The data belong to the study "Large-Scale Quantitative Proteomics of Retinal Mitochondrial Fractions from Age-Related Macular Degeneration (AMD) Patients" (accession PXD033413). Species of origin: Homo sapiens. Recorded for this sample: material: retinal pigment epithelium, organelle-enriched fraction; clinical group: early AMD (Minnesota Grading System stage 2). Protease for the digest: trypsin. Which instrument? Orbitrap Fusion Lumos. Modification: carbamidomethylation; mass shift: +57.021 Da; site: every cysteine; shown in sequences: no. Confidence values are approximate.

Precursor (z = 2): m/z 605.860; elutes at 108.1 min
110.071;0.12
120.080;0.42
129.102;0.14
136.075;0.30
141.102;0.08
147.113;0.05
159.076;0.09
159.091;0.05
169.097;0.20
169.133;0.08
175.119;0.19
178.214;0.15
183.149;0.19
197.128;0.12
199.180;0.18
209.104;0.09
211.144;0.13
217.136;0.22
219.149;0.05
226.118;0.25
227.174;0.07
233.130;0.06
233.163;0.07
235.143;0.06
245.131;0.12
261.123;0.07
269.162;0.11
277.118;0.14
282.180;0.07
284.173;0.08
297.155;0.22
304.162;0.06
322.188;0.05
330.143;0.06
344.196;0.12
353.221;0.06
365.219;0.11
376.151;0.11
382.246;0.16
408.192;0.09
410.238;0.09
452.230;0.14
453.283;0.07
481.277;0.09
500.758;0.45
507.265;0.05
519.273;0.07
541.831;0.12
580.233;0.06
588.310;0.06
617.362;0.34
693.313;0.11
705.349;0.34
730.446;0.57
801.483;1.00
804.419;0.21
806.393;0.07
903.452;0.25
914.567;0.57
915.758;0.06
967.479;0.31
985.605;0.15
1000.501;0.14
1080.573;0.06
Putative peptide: AGPALALSLIER (near certain)
Monoisotopic mass: 1209.7081 Da
Backbone bonds with an ion: 8 of 11
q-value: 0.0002
Matched peaks:
175.119 y_1 +R
304.162 y_2 +E
617.362 y_5 +SLI
730.446 y_6 +L
801.483 y_7 +A
914.567 y_8 +L
985.605 y_9 +A
541.831 y_10++ +P
226.118 b_3 +AGP
297.155 b_4 +A
410.238 b_5 +L
481.277 b_6 +A
269.162 a_4
382.246 a_5
453.283 a_6
282.180 int(PAL)
353.221 int(PALA)